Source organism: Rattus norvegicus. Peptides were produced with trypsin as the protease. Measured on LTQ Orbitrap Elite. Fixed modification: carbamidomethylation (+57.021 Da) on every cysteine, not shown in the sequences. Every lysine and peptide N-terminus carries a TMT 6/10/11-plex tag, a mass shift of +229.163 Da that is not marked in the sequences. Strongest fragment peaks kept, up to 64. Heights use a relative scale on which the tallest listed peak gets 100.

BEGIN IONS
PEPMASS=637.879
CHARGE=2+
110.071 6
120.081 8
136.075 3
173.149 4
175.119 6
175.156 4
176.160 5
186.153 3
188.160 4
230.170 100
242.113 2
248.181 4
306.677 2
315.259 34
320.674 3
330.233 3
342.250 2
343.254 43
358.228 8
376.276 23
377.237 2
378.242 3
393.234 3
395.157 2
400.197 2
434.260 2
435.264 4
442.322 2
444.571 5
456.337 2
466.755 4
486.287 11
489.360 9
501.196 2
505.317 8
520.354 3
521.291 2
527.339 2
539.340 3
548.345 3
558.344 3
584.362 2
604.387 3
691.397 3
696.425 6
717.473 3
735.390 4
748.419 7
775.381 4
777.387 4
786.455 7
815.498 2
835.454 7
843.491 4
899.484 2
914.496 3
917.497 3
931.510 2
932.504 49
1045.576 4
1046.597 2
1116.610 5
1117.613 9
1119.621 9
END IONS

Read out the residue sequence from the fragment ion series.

With m/z 637.879 and charge 2+, the precursor has a neutral mass of 1273.743 Da.

y ladder from the C-terminus, baseline water + proton = 19.018:
y1 376.276: +357.258 = K(+229.16)
y2 505.317: +129.041 = E
y3 691.397: +186.080 = W
y4 748.419: +57.022 = G
y5 835.454: +87.035 = S
y6 932.504: +97.050 = P
The last y ion falls 342.25 short of MH+, which corresponds to L/I with the terminal +229.16

b-ion ladder, read starting at the N-terminus, from a single proton (1.007):
b1 343.254: +342.247 = L/I with the terminal +229.16
b3 527.339: +184.085 = a gap that fits P + S (order open)
b4 584.362: +57.023 = G
b6 899.484: +315.122 = a gap that fits E + W (order open)
Remainder from the last b ion to MH+ minus water: 357.26 = K(+229.16)

The spectrum is assigned to LPSGWEK, calculated mass 1273.744 Da. The steps do not tell L from I, so the letters chosen there are not shown by the ladders.

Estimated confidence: 99%
Assignments:
ion	m/z
y1	376.276
y2	505.317
y3	691.397
y4	748.419
y5	835.454
y6	932.504
y6++	466.755
b1	343.254
b3	527.339
b4	584.362
b6	899.484
y6-H2O	914.496
a1	315.259
int(PSG)	242.113
tag ion	230.170